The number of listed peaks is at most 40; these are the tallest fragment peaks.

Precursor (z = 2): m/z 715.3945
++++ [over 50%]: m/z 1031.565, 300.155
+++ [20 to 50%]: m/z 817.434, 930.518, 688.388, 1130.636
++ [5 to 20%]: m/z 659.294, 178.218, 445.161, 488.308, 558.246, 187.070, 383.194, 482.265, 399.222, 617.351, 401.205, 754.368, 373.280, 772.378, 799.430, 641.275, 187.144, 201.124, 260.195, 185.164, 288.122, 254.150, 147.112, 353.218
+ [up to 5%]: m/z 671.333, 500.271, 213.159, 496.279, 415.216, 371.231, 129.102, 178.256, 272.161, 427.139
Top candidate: ADLVTIEAEDILK
Confidence: very strong
Other candidates: -
Matched intensity: 75%
Bonds covered: 11 of 12
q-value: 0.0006
Measured neutral mass: 1428.774 Da
Order taken from the database: A1-D2
Labelled peaks: y1-H2O+ 129.102; y1+ 147.112; int(LV-CO) 185.164; b2+ 187.070; int(VT) 201.124; int(LV) 213.159; y2+ 260.195; a3+ 272.161; b3+ 300.155; a4+ 371.231; y3+ 373.280; b4+ 399.222; int(TIEA) 415.216; b5-H2O+ 482.265; y4+ 488.308; b5+ 500.271; y5+ 617.351; y6+ 688.388; y7-H2O+ 799.430; y7+ 817.434; y8+ 930.518; y9+ 1031.565; y10+ 1130.636

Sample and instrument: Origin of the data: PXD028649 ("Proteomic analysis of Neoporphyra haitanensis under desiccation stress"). organism=Pyropia haitanensis. Freeze-dried thalli lysed in SDT buffer, acetone-precipitated, trypsin-digested, desalted; peptides fractionated and analysed by nano-LC (Easy-nLC 1200, PepMap C18) MS/MS on an Orbitrap Fusion Lumos; label-free quantification. The sample: material: thalli; treatment: hydrated (control). Enzymatic digestion was performed using trypsin. For these measurements the instrument was Orbitrap Fusion Lumos and fragmentation was done by HCD.